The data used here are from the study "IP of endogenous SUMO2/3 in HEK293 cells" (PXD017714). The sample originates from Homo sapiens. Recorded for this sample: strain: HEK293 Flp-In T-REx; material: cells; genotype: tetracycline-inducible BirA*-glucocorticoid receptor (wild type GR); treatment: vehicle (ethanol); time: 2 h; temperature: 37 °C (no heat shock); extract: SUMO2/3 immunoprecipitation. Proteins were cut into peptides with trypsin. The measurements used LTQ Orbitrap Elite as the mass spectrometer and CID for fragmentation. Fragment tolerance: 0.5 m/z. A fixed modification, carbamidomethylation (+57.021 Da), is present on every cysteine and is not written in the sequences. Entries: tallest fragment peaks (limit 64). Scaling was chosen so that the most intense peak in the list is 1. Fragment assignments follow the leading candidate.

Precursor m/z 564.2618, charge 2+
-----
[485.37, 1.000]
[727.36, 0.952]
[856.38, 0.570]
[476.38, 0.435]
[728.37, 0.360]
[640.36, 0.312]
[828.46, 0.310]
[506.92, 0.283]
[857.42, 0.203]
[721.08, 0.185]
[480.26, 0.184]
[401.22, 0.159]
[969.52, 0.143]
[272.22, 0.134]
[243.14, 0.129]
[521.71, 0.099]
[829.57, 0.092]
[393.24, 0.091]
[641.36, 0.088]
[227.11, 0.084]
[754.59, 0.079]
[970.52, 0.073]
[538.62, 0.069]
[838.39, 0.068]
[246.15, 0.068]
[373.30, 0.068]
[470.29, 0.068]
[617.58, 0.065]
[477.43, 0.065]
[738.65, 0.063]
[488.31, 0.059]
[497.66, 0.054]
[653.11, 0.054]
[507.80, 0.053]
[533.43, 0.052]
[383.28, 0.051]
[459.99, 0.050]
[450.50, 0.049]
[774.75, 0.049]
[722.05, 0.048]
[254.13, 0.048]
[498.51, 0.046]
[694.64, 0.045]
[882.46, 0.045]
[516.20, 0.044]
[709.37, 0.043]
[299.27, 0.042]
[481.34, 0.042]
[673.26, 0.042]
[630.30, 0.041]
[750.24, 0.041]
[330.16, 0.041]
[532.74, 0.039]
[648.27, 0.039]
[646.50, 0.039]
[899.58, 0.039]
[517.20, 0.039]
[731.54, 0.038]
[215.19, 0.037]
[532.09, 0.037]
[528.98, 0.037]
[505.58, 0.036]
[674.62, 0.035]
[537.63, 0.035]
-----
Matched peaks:
- 485.37: y8^2
- 727.36: y6
- 856.38: y7
- 476.38: y8-H2O^2
- 728.37: y6 13C
- 640.36: y5
- 857.42: y7 13C
- 480.26: y4
- 401.22: b4
- 969.52: y8
- 272.22: b3
- 393.24: y3
- 641.36: y5 13C
- 970.52: y8 13C
- 838.39: y7-H2O
- 246.15: y2
- 373.30: a4
- 470.29: b5-H2O
- 488.31: b5
- 383.28: b4-H2O
- 254.13: b3-H2O
- 882.46: b8
- 709.37: y6-H2O
- 481.34: y4 13C
- 630.30: b6-H2O
- 648.27: b6
Call: SALESCSFAR - 0.99
Modifications: only the fixed ones
Monoisotopic mass: 1126.5077 Da
Explained intensity: 67%
Cleavages seen: 7 of 9
Protein: Ran GTPase-activating protein 1 (RANGAP1, P46060)
Organism: Homo sapiens
Observed mass: 1126.509 Da
Stretches of unproven order: S1-A2, A9-R10